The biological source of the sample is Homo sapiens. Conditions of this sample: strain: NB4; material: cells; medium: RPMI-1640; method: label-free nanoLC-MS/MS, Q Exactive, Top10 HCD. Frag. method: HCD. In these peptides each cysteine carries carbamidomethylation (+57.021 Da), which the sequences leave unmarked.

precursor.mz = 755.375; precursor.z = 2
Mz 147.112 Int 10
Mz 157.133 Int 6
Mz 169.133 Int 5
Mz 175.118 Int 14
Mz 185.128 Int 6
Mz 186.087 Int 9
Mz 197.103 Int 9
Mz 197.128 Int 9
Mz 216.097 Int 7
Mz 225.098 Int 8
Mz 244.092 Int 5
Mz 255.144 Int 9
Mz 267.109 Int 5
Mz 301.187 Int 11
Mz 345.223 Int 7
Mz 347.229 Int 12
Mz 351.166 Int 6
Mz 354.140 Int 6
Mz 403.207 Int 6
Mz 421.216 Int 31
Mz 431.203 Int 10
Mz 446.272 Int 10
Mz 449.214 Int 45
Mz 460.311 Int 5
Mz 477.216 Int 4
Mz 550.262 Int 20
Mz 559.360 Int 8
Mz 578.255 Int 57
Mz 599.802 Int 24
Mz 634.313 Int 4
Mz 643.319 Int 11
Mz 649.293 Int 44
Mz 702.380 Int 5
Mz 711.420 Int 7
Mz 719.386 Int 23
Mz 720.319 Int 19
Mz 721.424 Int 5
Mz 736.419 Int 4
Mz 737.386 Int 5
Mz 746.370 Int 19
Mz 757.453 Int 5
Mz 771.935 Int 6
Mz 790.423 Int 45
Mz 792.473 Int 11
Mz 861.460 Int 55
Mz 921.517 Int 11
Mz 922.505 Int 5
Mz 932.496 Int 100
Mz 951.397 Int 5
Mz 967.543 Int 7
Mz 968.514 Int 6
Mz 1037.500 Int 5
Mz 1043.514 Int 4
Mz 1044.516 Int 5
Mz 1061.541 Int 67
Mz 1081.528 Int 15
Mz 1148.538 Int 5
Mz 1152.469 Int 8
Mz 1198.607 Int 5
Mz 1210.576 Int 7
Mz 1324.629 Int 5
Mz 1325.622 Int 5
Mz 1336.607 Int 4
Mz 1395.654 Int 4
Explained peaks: 175.12 y1, 345.22 y3, 446.27 y4, 559.36 y5, 719.39 y6, 790.42 y7, 861.46 y8, 932.50 y9, 1061.54 y10, 1198.61 y11, 599.80 y11++, 643.32 y12++, 449.21 b4, 578.26 b5, 649.29 b6, 951.40 b9, 1044.52 y10-NH3, 634.31 y12-H2O++, 431.20 b4-H2O, 197.13 a2, 421.22 a4, 550.26 a5, 746.37 precursor-H2O++, 197.10 int(SH-CO), 225.10 int(SH), 267.11 int(HE), 354.14 int(SHE)
Proposed peptides:
  (-17.03)-QISHEAAACITGLR (99%)
PTMs: cyclisation to pyroglutamate on the N-terminus
Formula: C63H104N20O21S
Calculated mass: 1508.7406 Da
Matched intensity: 72%
Protein's organism: Homo sapiens
Precursor neutral mass: 1508.735 Da
Order taken from the database: Q1-I2, G12-L13